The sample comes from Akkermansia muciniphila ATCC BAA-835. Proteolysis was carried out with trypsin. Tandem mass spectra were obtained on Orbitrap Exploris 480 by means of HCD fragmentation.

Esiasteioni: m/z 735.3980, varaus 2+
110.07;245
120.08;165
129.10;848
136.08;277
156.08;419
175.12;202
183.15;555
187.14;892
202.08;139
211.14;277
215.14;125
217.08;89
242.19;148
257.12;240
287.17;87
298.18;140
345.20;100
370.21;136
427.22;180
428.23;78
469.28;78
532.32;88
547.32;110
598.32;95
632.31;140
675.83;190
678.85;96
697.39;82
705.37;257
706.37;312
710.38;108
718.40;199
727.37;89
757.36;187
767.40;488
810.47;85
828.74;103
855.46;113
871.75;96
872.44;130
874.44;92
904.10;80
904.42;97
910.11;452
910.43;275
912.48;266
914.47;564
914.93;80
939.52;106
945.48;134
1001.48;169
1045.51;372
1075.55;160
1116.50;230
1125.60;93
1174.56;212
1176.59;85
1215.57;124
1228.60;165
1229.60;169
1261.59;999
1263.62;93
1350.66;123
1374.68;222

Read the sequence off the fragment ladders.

With a charge of 2+, the precursor at m/z 735.3980 amounts to 1468.781 Da as a neutral molecule.

For the y series, read from the C-terminus and start from water plus a proton (19.018):
y1 156.08: +137.06 = H
y2 257.12: +101.04 = T
y3 370.21: +113.09 = L/I
y4 469.28: +99.07 = V
y5 598.32: +129.04 = E
y6 697.39: +99.07 = V
y7 810.47: +113.08 = L/I
y8 939.52: +129.05 = E
y9 1125.60: +186.08 = W
y10 1228.60: +103.00 = C
Spacing between the final y ion and MH+: 241.19 = a gap that fits K + L/I (order open)

We read the b series from the N-terminus, starting from a proton (1.007):
b2 242.19: +241.18 = a gap that fits K + L/I (order open)
b3 345.20: +103.01 = C

So far the sequence reads [gap 241.18]CWELVEVLTH, with masses in place of the unread parts. Leu and Ile weigh the same, so both are written L.

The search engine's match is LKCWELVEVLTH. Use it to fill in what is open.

- LK: calculated 241.179, observed 241.18
The peptide's calculated mass is 1468.775 Da.

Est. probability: 0.99
Fragment assignments: {"156.08": "y1", "257.12": "y2", "370.21": "y3", "469.28": "y4", "598.32": "y5", "697.39": "y6", "810.47": "y7", "939.52": "y8", "1125.60": "y9", "1228.60": "y10", "678.85": "y11^2+", "242.19": "b2", "345.20": "b3", "428.23": "b7-NH3^2+", "110.07": "immonium H", "1229.60": "y10 M+1"}
Likely co-fragmented peptide: TIDEWAREITDVYSSTYGHWTQKR/4 at m/z 736.36, with y1 175.12, b2 215.14, y4 532.32, y5 718.40, y6 855.46, y7 912.48, y8 1075.55, y9 1176.59, y10 1263.62, y11 1350.66